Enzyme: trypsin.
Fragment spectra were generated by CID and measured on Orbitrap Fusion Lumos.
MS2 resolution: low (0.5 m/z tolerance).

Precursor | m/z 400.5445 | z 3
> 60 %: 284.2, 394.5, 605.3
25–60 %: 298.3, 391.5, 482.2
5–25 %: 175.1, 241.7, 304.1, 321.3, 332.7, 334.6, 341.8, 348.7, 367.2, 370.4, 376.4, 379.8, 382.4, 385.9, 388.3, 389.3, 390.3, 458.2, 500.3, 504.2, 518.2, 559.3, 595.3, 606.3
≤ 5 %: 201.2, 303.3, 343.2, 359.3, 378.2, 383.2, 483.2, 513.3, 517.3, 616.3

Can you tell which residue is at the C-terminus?
R = arginine.

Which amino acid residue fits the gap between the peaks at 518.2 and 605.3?
Difference 87.1, in line with serine (S) (residue mass 87.0).

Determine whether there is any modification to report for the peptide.
Yes, the peptide bears a TMT 6/10/11-plex tag on the N-terminus.

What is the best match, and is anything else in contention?
(tmt)-HDISDVER
Reliability: 0.98

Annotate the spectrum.
| m/z | ion |
|---|---|
| 175.1 | y1+ |
| 304.1 | y2+ |
| 518.2 | y4+ |
| 605.3 | y5+ |
| 303.3 | y5++ |
| 367.2 | b1+ |
| 482.2 | b2+ |
| 241.7 | b2++ |
| 595.3 | b3+ |
| 298.3 | b3++ |
| 341.8 | b4++ |
| 513.3 | b7++ |
| 332.7 | b4-H2O++ |
| 504.2 | b7-H2O++ |
| 394.5 | prec-H2O+++ |
| 483.2 | b2+ isotope |
| 606.3 | y5+ isotope |

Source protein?
inorganic diphosphatase (Ppa1, Q499R7), residues 212 to 219.

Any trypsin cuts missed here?
It has none.

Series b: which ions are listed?
b1, b2, b3, b4 and b7.

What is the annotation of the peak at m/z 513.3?
The ion b7++ gives the peak at m/z 513.3; it corresponds to the first 7 residues (HDISDVE), charge 2+.